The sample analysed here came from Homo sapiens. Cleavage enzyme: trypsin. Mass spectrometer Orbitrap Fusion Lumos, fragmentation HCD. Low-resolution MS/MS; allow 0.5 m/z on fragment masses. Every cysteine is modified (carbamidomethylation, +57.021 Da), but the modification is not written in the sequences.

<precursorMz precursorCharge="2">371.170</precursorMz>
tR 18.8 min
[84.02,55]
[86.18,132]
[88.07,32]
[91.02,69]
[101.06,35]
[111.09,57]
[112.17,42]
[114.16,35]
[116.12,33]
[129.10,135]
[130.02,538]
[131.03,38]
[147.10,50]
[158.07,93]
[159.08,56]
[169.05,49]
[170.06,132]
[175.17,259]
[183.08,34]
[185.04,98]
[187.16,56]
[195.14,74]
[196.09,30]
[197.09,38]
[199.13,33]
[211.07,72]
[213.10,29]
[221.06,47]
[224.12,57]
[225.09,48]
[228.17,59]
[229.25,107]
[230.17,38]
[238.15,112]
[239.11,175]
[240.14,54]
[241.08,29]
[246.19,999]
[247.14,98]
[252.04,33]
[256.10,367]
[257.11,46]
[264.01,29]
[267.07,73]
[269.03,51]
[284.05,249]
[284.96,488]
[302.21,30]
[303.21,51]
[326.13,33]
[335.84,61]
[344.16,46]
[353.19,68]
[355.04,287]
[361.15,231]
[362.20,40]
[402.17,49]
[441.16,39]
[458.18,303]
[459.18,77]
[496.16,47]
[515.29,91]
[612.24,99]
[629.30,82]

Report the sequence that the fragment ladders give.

Since the precursor at m/z 371.170 has charge 2+, its neutral mass is 740.325 Da.

From the C-terminus, the y series, with water plus one proton (19.018) as its origin:
y1 175.17: +156.15 = R
y2 246.19: +71.02 = A
y3 303.21: +57.02 = G
y? 612.24: +309.03 = residues not identified by this step
The gap from the last y ion to the whole peptide (MH+) is 129.09, which corresponds to E

In the b series, reading runs from the N-terminus and begins at a proton (1.007):
b? 187.16: +186.15 = a gap that fits W, or A + D, or E + G, or S + V (order open)
b? 302.21: +115.05 = D
b? 496.16: +193.95 = a gap that fits G + H, or P + P (order open)
How far from the last b ion to MH+ minus water? 227.16 = a gap that fits A + R, or K/Q + V, or L/I + N (order open)

Between the cleavages of b 187.16 and y 612.24, by the precursor mass: 57.06 = G
Between the cleavages of b 302.21 and y 303.21, by the precursor mass: 136.92 = H

The matching peptide is EGDHGAR; 740.320 Da is its calculated mass.

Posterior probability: 0.90
Matched peaks: 246.19 [y2], 175.17 [y1], 284.05 [b3-18], 229.25 [y2-17], 612.24 [y6], 158.07 [y1-17], 228.17 [y2-18], 187.16 [b2], 303.21 [y3], 169.05 [b2-18], 496.16 [b5], 302.21 [b3]